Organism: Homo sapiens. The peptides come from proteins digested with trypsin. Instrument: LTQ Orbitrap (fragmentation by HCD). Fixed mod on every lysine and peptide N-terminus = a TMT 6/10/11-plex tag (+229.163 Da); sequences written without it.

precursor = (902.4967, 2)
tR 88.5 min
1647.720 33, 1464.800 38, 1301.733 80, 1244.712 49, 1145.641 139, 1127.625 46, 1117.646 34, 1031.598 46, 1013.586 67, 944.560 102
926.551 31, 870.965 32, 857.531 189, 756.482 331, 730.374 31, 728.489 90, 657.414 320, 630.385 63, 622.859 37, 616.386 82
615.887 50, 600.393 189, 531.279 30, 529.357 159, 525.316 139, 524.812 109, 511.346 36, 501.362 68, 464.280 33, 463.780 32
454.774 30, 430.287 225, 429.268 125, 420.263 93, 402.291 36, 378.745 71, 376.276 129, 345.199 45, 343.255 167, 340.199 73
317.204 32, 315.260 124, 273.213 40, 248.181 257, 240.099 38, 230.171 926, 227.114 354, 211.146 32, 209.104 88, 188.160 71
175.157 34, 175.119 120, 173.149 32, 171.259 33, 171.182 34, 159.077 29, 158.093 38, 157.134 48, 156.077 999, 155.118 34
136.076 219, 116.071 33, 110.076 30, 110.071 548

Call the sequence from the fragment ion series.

The precursor appears at m/z 902.4967 with charge 2+; its neutral mass is 1802.979 Da.

y series, read from the C-terminus, beginning at water plus a proton (19.018):
y1 156.077: +137.059 = H
y2 227.114: +71.037 = A
y3 340.199: +113.085 = L/I
Gap between the last y ion and the whole peptide (MH+): 1463.79 = unidentified residues

We read the b series from the N-terminus, starting from a proton (1.007):
b1 343.255: +342.248 = L/I with the terminal +229.16
b2 430.287: +87.032 = S
b3 529.357: +99.070 = V
b4 600.393: +71.036 = A
b5 657.414: +57.021 = G
b6 756.482: +99.068 = V
b7 857.531: +101.049 = T
b8 944.560: +87.029 = S
b9 1031.598: +87.038 = S
b10 1145.641: +114.043 = N
b11 1244.712: +99.071 = V
b12 1301.733: +57.021 = G
b13 1464.800: +163.067 = Y
Between the last b ion and the whole peptide (MH+ - H2O): 321.18 = unidentified residues

The peptide matched here is ISVAGVTSSNVGYLAH; its mass is calculated as 1802.973 Da. The steps do not tell L from I, so the letters chosen there are not shown by the ladders.

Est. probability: 99%
Ions assigned:
mz,ion
110.071,imm. H
136.076,imm. Y
156.077,y1
209.104,y2-18
227.114,y2
230.171,tag ion
315.260,a1
340.199,y3
343.255,b1
402.291,a2
430.287,b2
501.362,a3
511.346,b3-18
529.357,b3
600.393,b4
657.414,b5
728.489,a6
756.482,b6
857.531,b7
926.551,b8-18
944.560,b8
1013.586,b9-18
1031.598,b9
1117.646,a10
1127.625,b10-18
1145.641,b10
1244.712,b11
1301.733,b12
1464.800,b13